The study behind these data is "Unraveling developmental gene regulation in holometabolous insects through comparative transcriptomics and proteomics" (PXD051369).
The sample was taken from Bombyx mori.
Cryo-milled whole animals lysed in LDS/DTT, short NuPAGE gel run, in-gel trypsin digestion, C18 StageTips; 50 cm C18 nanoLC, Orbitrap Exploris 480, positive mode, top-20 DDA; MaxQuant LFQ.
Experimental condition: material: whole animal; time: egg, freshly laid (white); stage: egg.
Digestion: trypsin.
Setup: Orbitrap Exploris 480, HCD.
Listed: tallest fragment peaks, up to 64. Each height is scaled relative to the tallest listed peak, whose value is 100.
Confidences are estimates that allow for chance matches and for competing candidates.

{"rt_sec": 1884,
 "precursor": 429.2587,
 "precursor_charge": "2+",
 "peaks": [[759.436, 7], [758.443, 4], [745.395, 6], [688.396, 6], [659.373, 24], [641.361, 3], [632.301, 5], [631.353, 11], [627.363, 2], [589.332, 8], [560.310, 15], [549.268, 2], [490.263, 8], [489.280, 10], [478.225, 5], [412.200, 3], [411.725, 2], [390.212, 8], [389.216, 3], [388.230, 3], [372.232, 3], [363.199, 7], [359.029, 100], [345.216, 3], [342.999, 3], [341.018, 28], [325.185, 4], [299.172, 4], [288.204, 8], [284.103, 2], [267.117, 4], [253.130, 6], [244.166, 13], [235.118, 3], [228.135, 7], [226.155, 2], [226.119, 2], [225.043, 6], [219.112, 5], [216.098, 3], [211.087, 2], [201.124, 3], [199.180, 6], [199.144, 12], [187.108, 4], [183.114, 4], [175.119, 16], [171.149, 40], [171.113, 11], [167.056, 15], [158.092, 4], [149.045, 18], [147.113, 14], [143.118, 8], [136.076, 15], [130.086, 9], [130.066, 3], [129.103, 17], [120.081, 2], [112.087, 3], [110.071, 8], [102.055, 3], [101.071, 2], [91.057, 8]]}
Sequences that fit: {"VVVTNTPK": "near certain"}
PTMs: none | Molecular formula: C38H68N10O12 | Monoisotopic mass: 856.5018 Da | Share of listed intensity explained: 27% | Protein match: TOG domain-containing protein (A0A8R2LZP2) | Residues the ladder does not order: T4-N5
Fragment matches: 147.113 = y1+, 244.166 = y2+, 345.216 = y3+, 560.310 = y5+, 659.373 = y6+, 758.443 = y7+, 199.144 = b2+, 129.103 = y1-H2O+, 130.086 = y1-NH3+, 226.155 = y2-H2O+, 641.361 = y6-H2O+, 171.149 = a2+